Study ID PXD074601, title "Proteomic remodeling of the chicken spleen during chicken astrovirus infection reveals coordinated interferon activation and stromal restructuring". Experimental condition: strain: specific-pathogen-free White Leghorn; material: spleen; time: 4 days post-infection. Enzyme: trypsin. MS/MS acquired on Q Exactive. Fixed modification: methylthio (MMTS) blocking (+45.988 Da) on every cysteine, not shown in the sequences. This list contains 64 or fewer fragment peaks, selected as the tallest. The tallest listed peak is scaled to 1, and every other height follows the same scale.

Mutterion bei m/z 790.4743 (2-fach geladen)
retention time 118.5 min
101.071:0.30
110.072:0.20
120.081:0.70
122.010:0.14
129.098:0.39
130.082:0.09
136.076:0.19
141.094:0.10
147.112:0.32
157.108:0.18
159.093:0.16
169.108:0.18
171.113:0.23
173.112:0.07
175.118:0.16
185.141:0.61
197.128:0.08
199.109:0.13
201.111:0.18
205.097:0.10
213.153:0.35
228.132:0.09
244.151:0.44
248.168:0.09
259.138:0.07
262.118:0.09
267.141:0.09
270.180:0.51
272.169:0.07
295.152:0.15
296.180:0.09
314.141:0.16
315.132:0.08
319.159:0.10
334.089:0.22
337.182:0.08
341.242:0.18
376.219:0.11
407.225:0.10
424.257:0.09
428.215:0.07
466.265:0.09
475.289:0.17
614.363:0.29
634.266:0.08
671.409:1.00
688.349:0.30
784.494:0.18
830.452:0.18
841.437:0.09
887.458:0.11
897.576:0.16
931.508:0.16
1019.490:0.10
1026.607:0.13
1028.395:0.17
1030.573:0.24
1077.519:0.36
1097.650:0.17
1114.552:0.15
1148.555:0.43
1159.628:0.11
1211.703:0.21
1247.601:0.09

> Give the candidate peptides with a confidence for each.
VLGVNAELIPVVQTK
Estimated probability: 0.99

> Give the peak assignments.
immonium Q 101.071, y1+ 147.112, b3+ 270.180, internal NAE 315.132, y3+ 376.219, internal PVVQ 424.257, internal NAEL 428.215, b5-NH3+ 466.265, y4+ 475.289, y6+ 671.409, y7+ 784.494, y8+ 897.576, y9+ 1026.607, y10+ 1097.650, y11+ 1211.703